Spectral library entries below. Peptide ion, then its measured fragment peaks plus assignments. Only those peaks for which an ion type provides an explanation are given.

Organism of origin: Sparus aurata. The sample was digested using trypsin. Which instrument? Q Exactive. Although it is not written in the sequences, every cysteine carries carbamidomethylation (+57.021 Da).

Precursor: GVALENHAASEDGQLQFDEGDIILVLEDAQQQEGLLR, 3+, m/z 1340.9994
458.306 33 y4
587.349 21 y5
792.395 17 b8
843.464 35 y7
863.430 22 b9
971.517 16 y8
1005.535 18 y18++
1042.554 53 y9
1079.503 19 b11
1092.467 21 b21++
1157.583 38 y10
1194.528 18 b12
1286.624 76 y11
1379.604 24 b14
1399.712 94 y12
1400.710 100 y12 iso1
1498.774 58 y13
1611.856 66 y14
1620.747 40 b16
1724.937 26 y15
1725.942 32 y15 iso1
Assignment confidence: 99%